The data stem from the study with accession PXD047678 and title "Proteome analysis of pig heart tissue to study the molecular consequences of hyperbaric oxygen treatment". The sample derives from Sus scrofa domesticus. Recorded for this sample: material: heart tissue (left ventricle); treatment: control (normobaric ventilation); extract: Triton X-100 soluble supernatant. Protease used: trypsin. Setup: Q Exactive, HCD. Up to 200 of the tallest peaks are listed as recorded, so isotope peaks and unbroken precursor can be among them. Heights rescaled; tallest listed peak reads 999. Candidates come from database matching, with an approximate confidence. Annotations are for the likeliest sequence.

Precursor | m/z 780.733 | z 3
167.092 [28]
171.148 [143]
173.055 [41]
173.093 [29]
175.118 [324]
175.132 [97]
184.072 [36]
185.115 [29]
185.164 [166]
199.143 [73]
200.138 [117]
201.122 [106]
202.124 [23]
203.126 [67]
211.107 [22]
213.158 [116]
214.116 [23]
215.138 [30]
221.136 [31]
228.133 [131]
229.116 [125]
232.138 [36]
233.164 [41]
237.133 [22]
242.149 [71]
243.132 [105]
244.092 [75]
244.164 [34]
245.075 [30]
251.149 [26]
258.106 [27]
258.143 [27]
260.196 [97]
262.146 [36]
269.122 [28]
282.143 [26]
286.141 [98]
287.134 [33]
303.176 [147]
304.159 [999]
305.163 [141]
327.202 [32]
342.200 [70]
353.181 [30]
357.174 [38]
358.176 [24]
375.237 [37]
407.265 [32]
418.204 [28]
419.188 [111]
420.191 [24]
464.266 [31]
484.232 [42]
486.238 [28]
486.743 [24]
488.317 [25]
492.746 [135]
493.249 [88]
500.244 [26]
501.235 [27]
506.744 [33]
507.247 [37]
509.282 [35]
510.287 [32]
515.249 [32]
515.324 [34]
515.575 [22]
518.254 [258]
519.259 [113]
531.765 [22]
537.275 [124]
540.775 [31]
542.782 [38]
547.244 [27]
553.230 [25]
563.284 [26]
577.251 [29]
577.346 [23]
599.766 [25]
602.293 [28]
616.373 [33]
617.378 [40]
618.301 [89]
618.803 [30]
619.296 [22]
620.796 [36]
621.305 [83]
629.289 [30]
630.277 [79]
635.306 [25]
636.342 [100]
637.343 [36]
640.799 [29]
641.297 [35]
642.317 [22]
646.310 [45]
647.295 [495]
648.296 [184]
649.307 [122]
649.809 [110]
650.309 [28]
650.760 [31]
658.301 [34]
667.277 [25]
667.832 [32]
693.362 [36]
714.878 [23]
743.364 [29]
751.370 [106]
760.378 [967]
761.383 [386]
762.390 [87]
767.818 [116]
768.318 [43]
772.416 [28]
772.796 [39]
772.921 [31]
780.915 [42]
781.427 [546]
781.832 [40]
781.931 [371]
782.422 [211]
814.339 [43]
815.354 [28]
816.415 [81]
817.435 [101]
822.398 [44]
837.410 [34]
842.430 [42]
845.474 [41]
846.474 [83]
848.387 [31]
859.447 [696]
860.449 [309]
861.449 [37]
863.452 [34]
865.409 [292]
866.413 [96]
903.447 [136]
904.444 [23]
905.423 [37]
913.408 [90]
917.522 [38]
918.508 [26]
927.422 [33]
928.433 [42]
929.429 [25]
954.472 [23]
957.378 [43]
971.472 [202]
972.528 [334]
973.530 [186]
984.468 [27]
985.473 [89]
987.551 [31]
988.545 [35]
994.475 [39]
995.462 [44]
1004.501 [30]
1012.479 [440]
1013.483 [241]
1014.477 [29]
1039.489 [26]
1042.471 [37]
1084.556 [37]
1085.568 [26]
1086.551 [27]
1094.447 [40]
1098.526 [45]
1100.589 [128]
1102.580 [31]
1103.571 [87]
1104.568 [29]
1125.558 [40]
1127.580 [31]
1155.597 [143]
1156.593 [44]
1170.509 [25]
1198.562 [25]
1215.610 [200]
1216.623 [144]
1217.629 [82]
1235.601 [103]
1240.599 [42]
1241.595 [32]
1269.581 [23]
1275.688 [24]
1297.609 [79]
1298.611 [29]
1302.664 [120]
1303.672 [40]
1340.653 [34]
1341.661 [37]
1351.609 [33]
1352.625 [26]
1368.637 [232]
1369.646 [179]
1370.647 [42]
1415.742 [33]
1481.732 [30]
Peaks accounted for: 304.159 is y2, 760.378 is y6, 859.447 is y7, 647.295 is y5, 1012.479 is b9, 761.383 is y6 M+1, 972.528 is y8, 175.118 is y1, 860.449 is y7 M+1, 865.409 is b8, 518.254 is y4, 1013.483 is b9 M+1, 1368.637 is b13, 1215.610 is y11, 973.530 is y8 M+1, 648.296 is y5 M+1, 1369.646 is b13 M+1, 185.164 is int(LV-CO), 1216.623 is y11 M+1, 171.148 is a2, 305.163 is y2 M+1, 903.447 is b17-NH3^2+, 1100.589 is y10, 537.275 is b5, 213.158 is int(LV), 519.259 is y4 M+1, 419.188 is y3, 751.370 is b7, 243.132 is int(LE), 636.342 is b6, 866.413 is b8 M+1, 762.390 is y6 M+2, 1217.629 is y11 M+2, 1297.609 is b12, 244.092 is int(DGA), 199.143 is b2, 242.149 is int(GAL), 342.200 is int(VLE), 995.462 is b9-NH3, 1240.599 is b11, 1370.647 is b13 M+2, 173.055 is int(DG), 1125.558 is b10, 994.475 is b9-H2O, 357.174 is int(LDGA), 507.247 is b9^2+ M+1, 861.449 is y7 M+2, 1341.661 is a13 M+1, 637.343 is b6 M+1, 620.796 is b11^2+, 509.282 is a5, 641.297 is b12-NH3^2+ M+1, 1340.653 is a13, 837.410 is a8, 506.744 is b9^2+, 287.134 is y2-NH3, 1351.609 is b13-NH3, 1241.595 is b11 M+1, 848.387 is b8-NH3, 1481.732 is b14, 245.075 is int(DE), 629.289 is y5-H2O, 215.138 is int(LE-CO), 640.799 is b12-NH3^2+, 1298.611 is b12 M+1, 563.284 is b10^2+, 500.244 is y4-H2O, 420.191 is y3 M+1, 214.116 is int(VN), 237.133 is int(HV)
Possible identities: {"VVNSHVDNFLDGALVLEVDER": "confident"}
Formula: C102H162N28O35
Cleavages seen: 17 of 20
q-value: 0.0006
Protein: Sodium/calcium exchanger 1 (SLC8A1, A0A0B8RS96)
Residues: 297-317
Species: Sus scrofa
Residues whose order the peaks leave open: N3-H5
Looks chimeric with: EVAAFAQFGSDLDAATQQLLSR (3+, m/z 780.06): 229.116 is b2, 488.317 is y4, 616.373 is y5, 845.474 is y7, 987.551 is y9, 1102.580 is y10